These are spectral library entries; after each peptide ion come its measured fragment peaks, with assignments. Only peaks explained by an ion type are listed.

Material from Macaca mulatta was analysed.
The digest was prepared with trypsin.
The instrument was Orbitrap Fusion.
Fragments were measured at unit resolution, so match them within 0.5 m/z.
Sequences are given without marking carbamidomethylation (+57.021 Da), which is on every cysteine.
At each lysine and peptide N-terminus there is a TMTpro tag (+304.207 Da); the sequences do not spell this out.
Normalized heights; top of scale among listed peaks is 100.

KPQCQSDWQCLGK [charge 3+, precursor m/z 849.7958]
-----
451.32 → 12 (y1),
508.39 → 37 (y2),
621.51 → 18 (y3),
625.91 → 10 (b5 2+),
669.45 → 13 (b6 2+),
726.98 → 100 (b7 2+),
737.54 → 35 (b1),
738.55 → 13 (b1 13C),
781.53 → 41 (y4),
820.04 → 27 (b8 2+),
884.04 → 33 (b9 2+),
892.53 → 16 (y5-NH3),
906.03 → 23 (y12 2+),
909.50 → 19 (y5),
964.08 → 28 (b10 2+),
1020.66 → 27 (b11 2+),
1049.34 → 10 (b12 2+),
1095.71 → 46 (y6),
1096.77 → 15 (y6 13C),
1297.83 → 10 (y8),
1811.02 → 16 (y12),
1812.09 → 11 (y12 13C)
-----
Match probability: 0.99